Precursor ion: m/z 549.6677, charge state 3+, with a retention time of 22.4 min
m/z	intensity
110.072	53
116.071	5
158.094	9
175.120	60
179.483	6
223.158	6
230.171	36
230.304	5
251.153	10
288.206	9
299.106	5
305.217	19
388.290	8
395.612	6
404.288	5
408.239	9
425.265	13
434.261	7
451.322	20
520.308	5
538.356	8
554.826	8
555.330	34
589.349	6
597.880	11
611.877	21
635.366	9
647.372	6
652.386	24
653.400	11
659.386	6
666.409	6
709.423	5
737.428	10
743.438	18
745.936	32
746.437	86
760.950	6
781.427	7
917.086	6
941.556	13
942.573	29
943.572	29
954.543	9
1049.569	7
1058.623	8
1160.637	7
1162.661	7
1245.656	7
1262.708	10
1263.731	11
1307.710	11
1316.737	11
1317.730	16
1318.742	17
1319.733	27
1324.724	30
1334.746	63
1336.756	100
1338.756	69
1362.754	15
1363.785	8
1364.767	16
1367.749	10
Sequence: (+304.21)-EK(+304.21)ENIHLR (very high, 99%)
Modifications: a TMTpro tag on the N-terminus and a TMTpro tag on K2 | Calculated monoisotopic mass: 1645.9761 Da | Precursor error: +3.1 ppm | Share of listed intensity explained: 25% | Backbone bonds with an ion: 7 of 7 | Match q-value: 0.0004 | Organism: Mus musculus | Observed mass: 1645.981 Da
Ions assigned: y1+ 175.120, y2+ 288.206, y3+ 425.265, y4+ 538.356, y5+ 652.386, y6+ 781.427, b1+ 434.261, b4++ 555.330, b5++ 611.877, y1-NH3+ 158.094, y3-NH3+ 408.239, y5-NH3+ 635.366, immonium H 110.072, cleaved tag 305.217

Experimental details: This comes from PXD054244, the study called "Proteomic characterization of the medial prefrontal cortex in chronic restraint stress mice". Organism: Mus musculus. Sample details: material: medial prefrontal cortex. Protein cleavage by trypsin. Measured on Orbitrap Fusion Lumos.